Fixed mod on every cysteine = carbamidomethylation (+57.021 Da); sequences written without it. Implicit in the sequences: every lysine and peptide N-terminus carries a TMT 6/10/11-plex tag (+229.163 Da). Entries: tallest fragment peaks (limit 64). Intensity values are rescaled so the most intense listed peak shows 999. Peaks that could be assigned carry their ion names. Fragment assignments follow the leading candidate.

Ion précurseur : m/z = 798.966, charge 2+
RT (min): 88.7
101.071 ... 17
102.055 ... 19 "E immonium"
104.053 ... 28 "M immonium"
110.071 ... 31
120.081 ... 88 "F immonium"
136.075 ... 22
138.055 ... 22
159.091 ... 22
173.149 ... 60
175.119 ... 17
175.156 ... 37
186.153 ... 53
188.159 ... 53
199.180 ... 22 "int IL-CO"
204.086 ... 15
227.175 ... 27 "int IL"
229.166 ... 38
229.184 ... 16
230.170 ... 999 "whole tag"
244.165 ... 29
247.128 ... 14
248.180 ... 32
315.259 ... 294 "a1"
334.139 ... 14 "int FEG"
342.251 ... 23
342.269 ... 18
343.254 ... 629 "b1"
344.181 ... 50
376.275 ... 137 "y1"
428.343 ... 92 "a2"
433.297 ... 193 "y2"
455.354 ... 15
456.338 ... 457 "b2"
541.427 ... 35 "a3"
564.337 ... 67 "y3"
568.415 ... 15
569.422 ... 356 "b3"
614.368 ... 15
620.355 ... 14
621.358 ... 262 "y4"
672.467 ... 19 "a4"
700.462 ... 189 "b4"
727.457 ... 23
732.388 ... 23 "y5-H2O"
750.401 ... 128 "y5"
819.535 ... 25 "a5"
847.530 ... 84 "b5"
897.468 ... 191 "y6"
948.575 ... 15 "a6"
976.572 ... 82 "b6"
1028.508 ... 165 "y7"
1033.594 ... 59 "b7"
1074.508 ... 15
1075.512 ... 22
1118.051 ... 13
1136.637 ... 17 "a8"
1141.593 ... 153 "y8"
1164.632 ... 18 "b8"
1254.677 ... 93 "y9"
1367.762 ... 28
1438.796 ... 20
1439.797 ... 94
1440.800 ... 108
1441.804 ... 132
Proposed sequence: LILMFEGMGK
Probability: 0.99
Also possible: none
Formula: C68[13C]8H127N13[15N]2O17S2; Calculated mass: 1595.9185 Da; Cleavages seen: 9 of 9; Protein: Allograft inflammatory factor 1 (AIF1, I3J3U9); Taxon: Oreochromis niloticus; Neutral mass: 1595.917 Da; Stretches of unproven order: none

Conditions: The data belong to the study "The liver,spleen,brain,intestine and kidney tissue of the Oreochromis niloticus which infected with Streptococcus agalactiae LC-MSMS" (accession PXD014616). Sample organism: Oreochromis niloticus niloticus. Sample details: fraction: 10. Digest: trypsin. Spectra were acquired by HCD fragmentation; the instrument was Q Exactive.